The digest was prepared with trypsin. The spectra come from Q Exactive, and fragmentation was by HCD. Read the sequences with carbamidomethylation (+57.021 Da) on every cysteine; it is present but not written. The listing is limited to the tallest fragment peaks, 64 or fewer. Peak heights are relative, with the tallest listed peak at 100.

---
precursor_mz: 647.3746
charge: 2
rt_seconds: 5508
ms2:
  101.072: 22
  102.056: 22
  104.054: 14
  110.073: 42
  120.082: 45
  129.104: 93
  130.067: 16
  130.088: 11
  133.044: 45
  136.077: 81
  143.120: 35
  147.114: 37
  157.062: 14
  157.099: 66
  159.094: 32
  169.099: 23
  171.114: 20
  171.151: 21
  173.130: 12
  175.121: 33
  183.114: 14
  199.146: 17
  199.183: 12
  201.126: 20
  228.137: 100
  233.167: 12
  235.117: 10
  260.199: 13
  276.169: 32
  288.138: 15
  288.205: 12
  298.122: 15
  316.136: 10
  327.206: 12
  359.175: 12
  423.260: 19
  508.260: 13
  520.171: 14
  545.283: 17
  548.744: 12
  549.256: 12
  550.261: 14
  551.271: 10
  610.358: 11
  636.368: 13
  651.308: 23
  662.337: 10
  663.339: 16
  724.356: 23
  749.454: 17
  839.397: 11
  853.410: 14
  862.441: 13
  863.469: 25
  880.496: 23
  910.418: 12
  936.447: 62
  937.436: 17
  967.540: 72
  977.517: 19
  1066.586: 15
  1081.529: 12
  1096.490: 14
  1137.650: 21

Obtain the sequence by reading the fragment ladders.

Converting the precursor at m/z 647.3746 (2+) to neutral mass gives 1292.735 Da.

y fragments, read from the C-terminus, starting with one water and one proton (19.018):
y1 147.114: +128.096 = K
y2 260.199: +113.085 = L/I
y3 423.260: +163.061 = Y
y5 636.368: +213.108 = possibly G + R, or N + V (order not shown)
y6 749.454: +113.086 = L/I
y7 880.496: +131.042 = M
y8 967.540: +87.044 = S
y10 1137.650: +170.110 = possibly A + V, or G + L/I (order not shown)
The gap from the last y ion to the whole peptide (MH+) is 156.09, which corresponds to possibly R, or G + V (order not shown)

b series, read from the N-terminus, beginning at a proton (1.007):
b ion 157.099: +156.092 = possibly R, or G + V (order not shown)
b ion 228.137: +71.038 = A
b ion 327.206: +99.069 = V
b ion 545.283: +218.077 = possibly A + M(+15.99), or M + S (order not shown)

From these steps alone: {156.092}AVSML{213.108}YLK. Leu and Ile weigh the same, so both are written L.

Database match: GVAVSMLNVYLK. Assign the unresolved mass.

156.092: GV, 156.090 by calculation
213.108: NV, 213.111 by calculation
Peptide mass: 1292.716 Da (calculated).

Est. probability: 99%
Assigned peaks:
| m/z | ion |
|---|---|
| 104.054 | Imm-M |
| 129.104 | a2 |
| 130.088 | y1-NH3 |
| 136.077 | Imm-Y |
| 143.120 | int. VA-CO |
| 147.114 | y1 |
| 157.099 | b2 |
| 171.114 | int. VA |
| 228.137 | b3 |
| 260.199 | y2 |
| 327.206 | b4 |
| 359.175 | int. MLN |
| 423.260 | y3 |
| 545.283 | b6 |
| 610.358 | y11-NH3^2 |
| 636.368 | y5 |
| 749.454 | y6 |
| 863.469 | y7-NH3 |
| 880.496 | y7 |
| 967.540 | y8 |
| 1066.586 | y9 |
| 1137.650 | y10 |